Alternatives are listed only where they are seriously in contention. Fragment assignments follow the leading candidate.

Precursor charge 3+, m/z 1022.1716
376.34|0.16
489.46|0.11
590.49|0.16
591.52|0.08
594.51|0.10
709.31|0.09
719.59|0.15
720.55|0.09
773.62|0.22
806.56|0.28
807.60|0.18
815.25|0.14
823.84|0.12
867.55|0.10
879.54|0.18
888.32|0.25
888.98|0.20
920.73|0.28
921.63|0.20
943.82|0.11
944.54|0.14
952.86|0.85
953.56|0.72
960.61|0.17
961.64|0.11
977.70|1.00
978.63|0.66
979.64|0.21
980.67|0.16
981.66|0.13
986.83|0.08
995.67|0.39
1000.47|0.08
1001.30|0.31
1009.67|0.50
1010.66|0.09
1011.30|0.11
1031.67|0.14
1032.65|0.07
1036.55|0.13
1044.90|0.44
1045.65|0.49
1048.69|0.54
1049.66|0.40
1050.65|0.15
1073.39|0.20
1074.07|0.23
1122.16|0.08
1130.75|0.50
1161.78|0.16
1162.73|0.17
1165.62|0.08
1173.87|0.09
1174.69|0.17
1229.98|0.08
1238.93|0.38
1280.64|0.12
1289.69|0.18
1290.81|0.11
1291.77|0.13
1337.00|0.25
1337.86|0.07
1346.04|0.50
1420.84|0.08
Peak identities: 376.34 is y1; 489.46 is y2; 590.49 is y3; 719.59 is y4; 806.56 is y5; 920.73 is y6; 977.70 is y7; 1048.69 is y8; 1161.78 is y9; 594.51 is b3; 867.55 is b6; 823.84 is b12(2+); 888.32 is b13(2+); 952.86 is b14(2+); 1044.90 is b16(2+); 1073.39 is b17(2+); 1173.87 is b19(2+); 960.61 is y7-NH3; 1031.67 is y8-NH3; 1229.98 is b20-NH3(2+); 591.52 is y3 iso1; 807.60 is y5 iso1; 921.63 is y6 iso1; 961.64 is y7-NH3 iso1; 978.63 is y7 iso1; 1032.65 is y8-NH3 iso1; 1049.66 is y8 iso1
Leading candidate: [+229.1629]-NHLSGEIC[+57.0215]EM[+15.9949]QTEELAGNSETLK[+229.1629]
Probability correct: 0.99
Other contenders: n/a
Modified residues: a TMT 6/10/11-plex tag on the N-terminus, carbamidomethylation on C8, oxidation on M10 and a TMT 6/10/11-plex tag on K23; Theoretical neutral mass: 3063.4895 Da; Mass error: +1.1 ppm; Backbone bonds with an ion: 13 of 22; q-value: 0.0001; Observed mass: 3063.493 Da; Order not shown by the fragments: N1-L3, S4-E6, I7-T12

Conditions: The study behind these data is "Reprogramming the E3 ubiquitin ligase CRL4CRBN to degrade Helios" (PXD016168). The origin of the sample is Homo sapiens. Sample details: run type: fraction series; strain: Jurkat; material: cells; health: T-cell acute lymphoblastic leukemia cell line; time: 4 hours; tmt channels: vehicle (DMSO) x3, ALV1 1 µM, ALV2 1 µM; fraction: 12. The proteins had been digested by trypsin. These are CID spectra acquired on Orbitrap Fusion Lumos. The fragment scans are low resolution (about ±0.5 m/z).